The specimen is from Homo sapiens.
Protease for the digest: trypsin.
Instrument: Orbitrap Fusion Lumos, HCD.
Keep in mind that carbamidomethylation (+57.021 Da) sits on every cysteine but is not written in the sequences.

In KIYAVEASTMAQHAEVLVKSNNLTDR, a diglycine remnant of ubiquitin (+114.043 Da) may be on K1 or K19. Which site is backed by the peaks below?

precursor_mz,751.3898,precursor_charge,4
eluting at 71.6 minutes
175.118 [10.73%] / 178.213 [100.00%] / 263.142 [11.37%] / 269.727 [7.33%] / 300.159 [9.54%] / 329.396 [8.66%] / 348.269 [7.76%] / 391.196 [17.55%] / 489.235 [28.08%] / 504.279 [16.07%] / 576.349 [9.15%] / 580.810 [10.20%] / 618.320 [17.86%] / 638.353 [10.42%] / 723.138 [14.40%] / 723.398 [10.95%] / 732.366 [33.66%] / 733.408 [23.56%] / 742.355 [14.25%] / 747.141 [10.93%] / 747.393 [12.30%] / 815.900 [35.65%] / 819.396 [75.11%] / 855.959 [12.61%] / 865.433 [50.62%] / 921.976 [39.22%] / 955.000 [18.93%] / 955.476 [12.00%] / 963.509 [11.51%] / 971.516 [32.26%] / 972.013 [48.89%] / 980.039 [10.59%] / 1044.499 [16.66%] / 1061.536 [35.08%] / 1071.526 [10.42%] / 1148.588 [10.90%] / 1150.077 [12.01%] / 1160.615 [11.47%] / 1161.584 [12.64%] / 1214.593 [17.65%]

It sits on K19: KIYAVEASTMAQHAEVLVK(+114.04)SNNLTDR. Agreement with b15++ at 815.900, b16++ at 865.433 and b17++ at 921.976 is found for K19 but not for K1.

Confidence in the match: firm, 99%
Assignments:
y1+ 175.118
int(AVE) 300.159
y3+ 391.196
y4+ 504.279
y9++ 580.810
y5+ 618.320
y6+ 732.366
precursor-NH3++++ 747.141
precursor-NH3++++ isotope 747.393
b15++ 815.900
y7+ 819.396
b16++ 865.433
b17++ 921.976
y16++ 955.000
b9+ 963.509
b18++ 971.516
b18++ isotope 972.013
y8-NH3+ 1044.499
y8+ 1061.536
y20++ 1150.077
y9+ 1160.615
y21++ 1214.593